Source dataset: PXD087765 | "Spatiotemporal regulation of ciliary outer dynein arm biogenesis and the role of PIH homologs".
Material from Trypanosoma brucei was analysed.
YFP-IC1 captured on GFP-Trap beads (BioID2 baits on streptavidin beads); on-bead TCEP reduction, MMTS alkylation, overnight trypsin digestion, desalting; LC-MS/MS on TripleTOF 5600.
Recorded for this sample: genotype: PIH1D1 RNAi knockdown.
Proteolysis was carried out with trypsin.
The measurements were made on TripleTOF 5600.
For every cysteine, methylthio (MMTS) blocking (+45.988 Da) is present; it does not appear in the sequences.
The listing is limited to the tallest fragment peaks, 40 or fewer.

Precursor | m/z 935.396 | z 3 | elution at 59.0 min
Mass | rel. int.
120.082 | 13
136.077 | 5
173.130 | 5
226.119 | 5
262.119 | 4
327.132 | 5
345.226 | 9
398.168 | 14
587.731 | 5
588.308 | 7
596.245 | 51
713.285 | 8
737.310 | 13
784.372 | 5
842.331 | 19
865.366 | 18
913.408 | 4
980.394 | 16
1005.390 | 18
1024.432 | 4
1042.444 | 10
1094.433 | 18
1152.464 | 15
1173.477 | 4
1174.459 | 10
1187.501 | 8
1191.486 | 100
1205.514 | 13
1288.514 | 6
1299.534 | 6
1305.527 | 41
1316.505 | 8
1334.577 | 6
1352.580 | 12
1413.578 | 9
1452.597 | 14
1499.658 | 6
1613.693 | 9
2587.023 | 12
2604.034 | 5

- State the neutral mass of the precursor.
  A neutral mass of 2803.166 Da follows from (m/z − 1.00728) × 3.

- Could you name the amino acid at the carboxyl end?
  It is arginine (R).

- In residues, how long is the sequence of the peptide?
  It contains 23 residues.

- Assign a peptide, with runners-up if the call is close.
  SLPQGDWEEYFFNPNDQCNEGLR
Posterior probability: 99%

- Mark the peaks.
  120.082 -> immonium F, 136.077 -> immonium Y, 173.130 -> a2, 226.119 -> internal-PQ, 262.119 -> internal-FN, 327.132 -> internal-PND, 345.226 -> y3, 398.168 -> internal-PQGD, 587.731 -> y10-NH3^2, 588.308 -> y5, 596.245 -> y10^2, 713.285 -> internal-PQGDWE, 737.310 -> y6, 784.372 -> b7, 865.366 -> y7, 913.408 -> b8, 980.394 -> y8, 1024.432 -> b9-H2O, 1042.444 -> b9, 1094.433 -> y9, 1152.464 -> y18-H2O^2, 1173.477 -> y10-H2O, 1174.459 -> y10-NH3, 1187.501 -> b10-H2O, 1191.486 -> y10, 1205.514 -> b10, 1288.514 -> y11-NH3, 1305.527 -> y11, 1334.577 -> b11-H2O, 1352.580 -> b11, 1452.597 -> y12, 1499.658 -> b12, 1613.693 -> b13, 2587.023 -> y21-NH3, 2604.034 -> y21

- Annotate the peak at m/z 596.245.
  The signal at m/z 596.245 is annotated y10^2: the last 10 residues (PNDQCNEGLR), charge 2+.

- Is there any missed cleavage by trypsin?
  Count: 0.

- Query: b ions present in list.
  b7, b8, b9, b10, b11, b12 and b13.